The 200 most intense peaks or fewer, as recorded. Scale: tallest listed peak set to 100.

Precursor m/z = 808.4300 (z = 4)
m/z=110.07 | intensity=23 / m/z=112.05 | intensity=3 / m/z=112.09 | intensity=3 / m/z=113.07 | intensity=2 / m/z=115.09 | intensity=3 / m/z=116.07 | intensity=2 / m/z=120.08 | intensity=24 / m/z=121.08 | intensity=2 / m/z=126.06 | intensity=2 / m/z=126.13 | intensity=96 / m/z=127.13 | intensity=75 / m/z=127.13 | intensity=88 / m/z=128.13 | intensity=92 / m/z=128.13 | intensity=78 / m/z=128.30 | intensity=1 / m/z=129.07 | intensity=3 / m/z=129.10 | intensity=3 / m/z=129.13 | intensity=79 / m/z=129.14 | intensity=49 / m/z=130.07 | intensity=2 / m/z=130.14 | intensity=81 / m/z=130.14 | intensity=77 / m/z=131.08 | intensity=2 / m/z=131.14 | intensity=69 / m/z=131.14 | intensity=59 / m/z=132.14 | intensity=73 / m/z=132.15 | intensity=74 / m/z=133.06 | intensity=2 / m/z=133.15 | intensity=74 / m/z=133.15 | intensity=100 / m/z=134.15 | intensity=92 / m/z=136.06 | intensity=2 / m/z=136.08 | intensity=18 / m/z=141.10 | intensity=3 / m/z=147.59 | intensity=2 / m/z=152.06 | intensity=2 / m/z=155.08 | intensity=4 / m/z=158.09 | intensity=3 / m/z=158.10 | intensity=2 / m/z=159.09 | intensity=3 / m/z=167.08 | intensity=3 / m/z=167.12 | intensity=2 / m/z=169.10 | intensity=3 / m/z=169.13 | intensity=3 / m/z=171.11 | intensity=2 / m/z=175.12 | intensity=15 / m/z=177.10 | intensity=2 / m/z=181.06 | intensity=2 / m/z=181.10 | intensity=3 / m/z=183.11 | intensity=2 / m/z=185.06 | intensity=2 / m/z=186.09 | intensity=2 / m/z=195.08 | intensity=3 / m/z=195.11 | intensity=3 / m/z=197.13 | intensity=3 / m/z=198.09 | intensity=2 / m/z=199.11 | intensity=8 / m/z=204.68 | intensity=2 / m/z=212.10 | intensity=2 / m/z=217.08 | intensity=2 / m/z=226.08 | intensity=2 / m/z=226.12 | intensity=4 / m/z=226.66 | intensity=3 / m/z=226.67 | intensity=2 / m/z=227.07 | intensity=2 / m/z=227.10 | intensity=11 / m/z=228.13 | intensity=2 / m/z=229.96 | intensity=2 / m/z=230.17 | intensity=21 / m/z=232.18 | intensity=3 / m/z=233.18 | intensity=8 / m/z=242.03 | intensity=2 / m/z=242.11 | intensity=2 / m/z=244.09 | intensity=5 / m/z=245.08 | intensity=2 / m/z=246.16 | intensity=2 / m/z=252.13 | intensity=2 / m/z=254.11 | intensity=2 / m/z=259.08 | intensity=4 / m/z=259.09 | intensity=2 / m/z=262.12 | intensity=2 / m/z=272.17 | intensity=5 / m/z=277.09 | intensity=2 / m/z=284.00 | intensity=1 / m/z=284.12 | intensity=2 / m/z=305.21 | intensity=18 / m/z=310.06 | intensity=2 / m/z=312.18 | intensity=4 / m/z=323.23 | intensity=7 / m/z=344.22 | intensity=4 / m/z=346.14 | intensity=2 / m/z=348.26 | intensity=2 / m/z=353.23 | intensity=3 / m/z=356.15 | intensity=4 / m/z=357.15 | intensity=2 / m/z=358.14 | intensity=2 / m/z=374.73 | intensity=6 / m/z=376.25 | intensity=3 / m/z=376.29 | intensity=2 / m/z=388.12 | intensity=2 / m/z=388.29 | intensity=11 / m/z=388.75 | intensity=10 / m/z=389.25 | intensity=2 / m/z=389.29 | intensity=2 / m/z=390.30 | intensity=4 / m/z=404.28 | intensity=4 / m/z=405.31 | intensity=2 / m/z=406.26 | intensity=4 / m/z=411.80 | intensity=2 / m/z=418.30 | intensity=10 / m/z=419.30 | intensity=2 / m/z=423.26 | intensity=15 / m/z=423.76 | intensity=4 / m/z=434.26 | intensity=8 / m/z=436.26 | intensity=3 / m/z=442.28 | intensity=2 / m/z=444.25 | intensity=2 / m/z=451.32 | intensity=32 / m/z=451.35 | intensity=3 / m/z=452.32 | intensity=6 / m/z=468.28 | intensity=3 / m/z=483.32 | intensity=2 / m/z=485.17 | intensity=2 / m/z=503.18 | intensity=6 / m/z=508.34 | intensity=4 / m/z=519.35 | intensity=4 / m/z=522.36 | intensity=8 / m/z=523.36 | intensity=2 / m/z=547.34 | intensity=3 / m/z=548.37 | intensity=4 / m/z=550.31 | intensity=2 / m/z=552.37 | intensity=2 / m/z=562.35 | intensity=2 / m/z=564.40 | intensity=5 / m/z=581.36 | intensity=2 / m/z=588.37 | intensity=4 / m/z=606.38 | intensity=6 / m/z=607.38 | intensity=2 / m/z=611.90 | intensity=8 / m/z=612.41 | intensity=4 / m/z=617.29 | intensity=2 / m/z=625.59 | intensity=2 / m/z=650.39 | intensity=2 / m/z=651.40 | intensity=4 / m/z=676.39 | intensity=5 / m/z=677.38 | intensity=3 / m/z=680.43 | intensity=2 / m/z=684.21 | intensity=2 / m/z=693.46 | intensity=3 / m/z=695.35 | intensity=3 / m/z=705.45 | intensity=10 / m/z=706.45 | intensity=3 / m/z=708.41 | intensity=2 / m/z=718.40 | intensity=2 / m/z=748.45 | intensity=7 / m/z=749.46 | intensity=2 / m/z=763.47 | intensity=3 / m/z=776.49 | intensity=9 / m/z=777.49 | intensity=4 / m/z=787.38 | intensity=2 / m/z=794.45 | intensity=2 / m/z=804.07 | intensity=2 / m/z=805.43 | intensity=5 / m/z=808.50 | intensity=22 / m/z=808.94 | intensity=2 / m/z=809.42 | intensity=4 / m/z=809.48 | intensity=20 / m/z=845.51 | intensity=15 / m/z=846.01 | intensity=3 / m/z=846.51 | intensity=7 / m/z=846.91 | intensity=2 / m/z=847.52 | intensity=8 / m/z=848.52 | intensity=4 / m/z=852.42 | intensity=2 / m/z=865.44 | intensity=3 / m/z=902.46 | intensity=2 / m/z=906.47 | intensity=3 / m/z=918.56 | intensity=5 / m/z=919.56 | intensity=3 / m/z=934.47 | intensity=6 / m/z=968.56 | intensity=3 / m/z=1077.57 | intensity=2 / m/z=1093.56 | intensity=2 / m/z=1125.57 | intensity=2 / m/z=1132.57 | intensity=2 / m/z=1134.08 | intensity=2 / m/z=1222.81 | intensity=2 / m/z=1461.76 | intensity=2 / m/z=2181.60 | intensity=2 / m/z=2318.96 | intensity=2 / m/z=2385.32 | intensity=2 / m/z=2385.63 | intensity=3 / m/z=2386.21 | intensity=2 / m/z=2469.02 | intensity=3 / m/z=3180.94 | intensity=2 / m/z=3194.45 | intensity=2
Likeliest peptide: [TMTpro]-EIEEEM[Oxidation]ENPEMVDLPEK[TMTpro]LK[TMTpro]
Conf.: 45%
Competing matches: [TMTpro]-EIEEEMENPEM[Oxidation]VDLPEK[TMTpro]LK[TMTpro] 45%
Localization is not certain.
Protein match: Metastasis-associated protein MTA1 (MTA1, Q13330)
Species: Homo sapiens
Peak labels under the best match:
mz,ion
126.13,reporter
127.13,reporter
127.13,reporter
128.13,reporter
128.13,reporter
129.13,reporter
129.14,reporter
130.14,reporter
130.14,reporter
131.14,reporter
131.14,reporter
132.14,reporter
132.15,reporter
133.15,reporter
133.15,reporter
134.15,reporter
305.21,cleaved tag
406.26,a1
434.26,b1
451.32,y1
452.32,y1 M+1
519.35,a2
547.34,b2
564.40,y2
611.90,y5++
612.41,y5++ M+1
676.39,b3
677.38,b3 M+1
805.43,b4
906.47,a5
934.47,b5
1077.57,prec+++
1222.81,y5

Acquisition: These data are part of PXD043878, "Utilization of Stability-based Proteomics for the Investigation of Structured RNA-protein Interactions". The material is from Homo sapiens. Sample conditions: strain: LNCaP; material: nuclear lysate. The sample was digested using trypsin. The fragmentation method was HCD, and the measurements were made on Orbitrap Exploris 480.